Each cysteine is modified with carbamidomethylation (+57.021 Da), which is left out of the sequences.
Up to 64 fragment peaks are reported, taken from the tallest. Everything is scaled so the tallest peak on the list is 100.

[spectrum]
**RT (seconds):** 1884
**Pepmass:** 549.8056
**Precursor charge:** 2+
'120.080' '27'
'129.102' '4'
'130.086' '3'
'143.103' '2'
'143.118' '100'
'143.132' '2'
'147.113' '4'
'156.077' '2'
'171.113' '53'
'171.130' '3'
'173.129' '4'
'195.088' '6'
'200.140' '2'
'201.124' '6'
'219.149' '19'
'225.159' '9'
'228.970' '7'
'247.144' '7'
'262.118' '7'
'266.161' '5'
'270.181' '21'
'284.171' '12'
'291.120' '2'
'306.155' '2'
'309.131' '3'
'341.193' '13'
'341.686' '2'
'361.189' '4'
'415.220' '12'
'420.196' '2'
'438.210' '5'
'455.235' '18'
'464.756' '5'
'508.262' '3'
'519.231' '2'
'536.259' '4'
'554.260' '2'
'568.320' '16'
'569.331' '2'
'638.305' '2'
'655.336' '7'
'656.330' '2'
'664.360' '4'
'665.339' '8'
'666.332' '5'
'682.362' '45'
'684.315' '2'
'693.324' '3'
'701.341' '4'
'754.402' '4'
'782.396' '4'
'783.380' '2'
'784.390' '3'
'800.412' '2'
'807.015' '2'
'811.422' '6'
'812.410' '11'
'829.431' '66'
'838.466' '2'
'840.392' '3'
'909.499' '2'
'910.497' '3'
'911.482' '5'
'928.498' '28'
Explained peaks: 143.118 [a2], 829.431 [y7], 171.113 [b2], 682.362 [y6], 928.498 [y8], 120.080 [immonium F], 270.181 [b3], 219.149 [int VF-CO], 455.235 [y4], 568.320 [y5], 341.193 [y3], 284.171 [y2], 415.220 [y7^2+], 812.410 [y7-NH3], 665.339 [y6-NH3], 262.118 [int FN], 247.144 [int VF], 195.088 [int GH], 266.161 [y2-H2O], 464.756 [y8^2+], 911.482 [y8-NH3], 438.210 [y4-NH3], 361.189 [int VFN], 147.113 [y1], 129.102 [y1-H2O], 130.086 [y1-NH3], 309.131 [int NGH], 341.686 [y6^2+]
Likeliest peptide: GIVFNINGHK
Confidence: 0.99
Monoisotopic mass: 1097.5982 Da
Mass error: -1.4 ppm
Bonds covered: 8 of 9
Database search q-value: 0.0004

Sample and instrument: The sample: organism: Metallosphaera javensis; material: whole cells; treatment: none (host monoculture). Digested with trypsin. The instrument was Orbitrap Exploris 480, and the fragmentation method was HCD.